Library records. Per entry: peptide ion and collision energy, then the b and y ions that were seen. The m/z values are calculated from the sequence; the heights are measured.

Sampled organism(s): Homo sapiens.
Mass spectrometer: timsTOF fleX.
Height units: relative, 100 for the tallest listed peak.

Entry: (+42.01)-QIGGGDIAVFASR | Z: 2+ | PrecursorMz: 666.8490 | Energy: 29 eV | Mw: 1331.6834
MZ	Abundance (%)	Ion
398.2034	90	b4
480.2565	93	y4
579.3250	63	y5
754.3730	72	b8
853.4414	69	b9
878.4730	69	y8
935.4945	65	y9
1000.5098	100	b10
1049.5375	33	y11

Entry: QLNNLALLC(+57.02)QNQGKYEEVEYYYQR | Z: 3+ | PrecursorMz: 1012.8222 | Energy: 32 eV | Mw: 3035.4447
MZ	Abundance (%)	Ion
583.3198	66	b5
629.3042	85	y4
654.3569	37	b6
792.3675	63	y5
813.8754	97	y12^2
880.5251	78	b8
921.4101	68	y6
944.4727	13	b16^2
1008.9940	11	b17^2
1020.4785	89	y7
1078.9707	67	y16^2
1135.5128	100	y17^2
1149.5211	28	y8
1192.0548	85	y18^2
1227.5734	38	y19^2

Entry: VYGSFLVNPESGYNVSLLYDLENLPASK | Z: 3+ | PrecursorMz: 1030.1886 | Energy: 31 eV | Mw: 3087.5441
MZ	Abundance (%)	Ion
402.2347	100	y4
629.3617	32	y6
758.4043	57	y7
766.4134	56	b7
880.4564	59	b8
986.5153	62	y9
1149.5786	40	y10

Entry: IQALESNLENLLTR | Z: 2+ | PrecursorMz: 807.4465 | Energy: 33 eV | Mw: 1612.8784
MZ	Abundance (%)	Ion
389.2507	76	y3
502.3347	64	y4
555.3137	36	b5
745.4203	80	y6
998.5153	64	b9
1059.5793	71	y9
1188.6219	92	y10
1301.7059	100	y11
1372.7430	74	y12

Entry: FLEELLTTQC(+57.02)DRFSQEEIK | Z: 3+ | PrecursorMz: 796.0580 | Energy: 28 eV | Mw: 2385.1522
MZ	Abundance (%)	Ion
261.1598	45	b2
390.2024	36	b3
519.2449	63	b4
632.3290	45	b5
656.3035	36	y10^2
720.3328	43	y11^2
733.3727	36	y6
745.4131	50	b6
770.8566	16	y12^2
821.3805	50	y13^2
827.4007	44	b13^2
846.4608	22	b7
877.9225	100	y14^2
880.4411	18	y7
934.4645	56	y15^2
934.9460	47	b15^2
998.9858	31	y16^2
999.4673	40	b16^2
1063.5072	84	y17^2
1063.9886	35	b17^2
1075.5670	20	b9
1120.0492	48	y18^2
1120.5306	29	b18^2
1235.5977	22	b10

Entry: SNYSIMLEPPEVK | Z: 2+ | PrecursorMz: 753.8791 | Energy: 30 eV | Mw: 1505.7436
MZ	Abundance (%)	Ion
452.1776	75	b4
472.2766	72	y4
565.2617	36	b5
569.3293	100	y5
696.3021	31	b6
698.3719	42	y6
809.3862	81	b7
811.4560	75	y7
938.4288	49	b8
942.4965	47	y8
1035.4816	57	b9
1055.5806	23	y9
1132.5343	50	b10
1142.6125	75	y10
1360.6454	34	b12

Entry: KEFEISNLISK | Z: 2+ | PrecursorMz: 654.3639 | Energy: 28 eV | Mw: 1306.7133
MZ	Abundance (%)	Ion
234.1448	100	y2
534.2559	20	b4
574.3559	35	y5
647.3399	39	b5
661.3879	92	y6
734.3719	61	b6
774.4720	42	y7
848.4149	22	b7
903.5146	44	y8
961.4989	9	b8
1050.5830	54	y9
1074.5830	47	b9
1161.6150	56	b10
1179.6256	60	y10

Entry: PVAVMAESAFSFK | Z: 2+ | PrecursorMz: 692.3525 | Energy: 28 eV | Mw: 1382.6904
MZ	Abundance (%)	Ion
197.1284	33	b2
367.2340	66	b4
815.3934	39	y7
886.4305	48	y8
1017.4710	100	y9
1116.5394	47	y10
1187.5765	25	y11

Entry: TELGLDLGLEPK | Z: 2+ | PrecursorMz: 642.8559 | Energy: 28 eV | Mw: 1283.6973
MZ	Abundance (%)	Ion
231.0975	98	b2
344.1816	44	b3
401.2031	100	b4
486.2922	61	y4
514.2872	53	b5
543.3137	75	y5
656.3978	55	y6
771.4247	8	y7
884.5088	58	y8
941.5302	61	y9
1041.5463	16	b10
1054.6143	55	y10

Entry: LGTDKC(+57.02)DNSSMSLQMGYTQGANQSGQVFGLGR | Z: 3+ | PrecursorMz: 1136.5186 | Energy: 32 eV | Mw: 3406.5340
MZ	Abundance (%)	Ion
549.3143	11	y5
709.8604	73	y14^2
920.4948	35	y9
935.9468	100	y18^2
991.4149	78	b9
995.4212	69	b18^2
999.9761	68	y19^2
1059.4504	64	b19^2
1087.9612	53	b20^2
1162.5963	53	y11
1209.4874	83	b11
1244.5305	83	b23^2
1290.6549	43	y13

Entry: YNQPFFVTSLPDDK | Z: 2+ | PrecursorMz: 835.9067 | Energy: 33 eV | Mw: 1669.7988
MZ	Abundance (%)	Ion
262.1397	40	y2
278.1135	53	b2
406.1721	48	b3
474.2195	100	y4
587.3035	47	y5
650.2933	35	b5
674.3356	9	y6
775.3832	57	y7
797.3617	57	b6
874.4517	17	y8
896.4301	50	b7
1021.5201	7	y9
1084.5098	31	b9
1168.5885	19	y10
1197.5939	9	b10
1265.6412	69	y11
1294.6466	45	b11
1524.7006	28	b13

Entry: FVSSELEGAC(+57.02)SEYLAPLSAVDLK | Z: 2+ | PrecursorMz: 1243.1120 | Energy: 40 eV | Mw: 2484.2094
MZ	Abundance (%)	Ion
474.2922	100	y4
792.3774	69	b7
842.4982	56	y8
913.5353	16	y9
1572.6886	100	b14

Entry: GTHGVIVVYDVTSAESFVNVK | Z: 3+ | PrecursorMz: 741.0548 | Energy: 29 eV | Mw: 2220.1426
MZ	Abundance (%)	Ion
360.2242	59	y3
452.2252	39	b5
459.2926	67	y4
521.2719	94	b10^2
541.2798	67	y10^2
565.3093	98	b6
606.3610	50	y5
621.3299	75	b12^2
664.3777	99	b7
664.8459	64	b13^2
693.3930	54	y6
700.3644	100	b14^2
763.4461	36	b8
822.4356	96	y7
881.9360	21	b17^2
893.4727	94	y8
926.5095	27	b9
980.5048	49	y9
1038.0259	48	b20^2
1041.5364	54	b10
1081.5524	42	y10
1082.5679	18	y20^2
1140.6047	41	b11
1180.6208	40	y11

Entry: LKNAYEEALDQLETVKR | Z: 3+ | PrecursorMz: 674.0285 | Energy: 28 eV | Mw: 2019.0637
MZ	Abundance (%)	Ion
242.1863	45	b2
356.2292	5	b3
402.2823	27	y3
427.2664	35	b4
437.2613	38	y7^2
494.7747	42	y8^2
503.3300	41	y4
574.2852	48	b10^2
590.3297	34	b5
632.3726	68	y5
651.3566	45	y11^2
715.8779	54	y12^2
719.3723	20	b6
745.4567	30	y6
797.4096	20	y13^2
832.9282	40	y14^2
848.4149	37	b7
859.4358	22	b15^2
873.5153	33	y7
889.9496	100	y15^2
919.4520	32	b8
953.9971	28	y16^2
988.5422	13	y8
1147.5630	26	b10
1172.6633	4	y10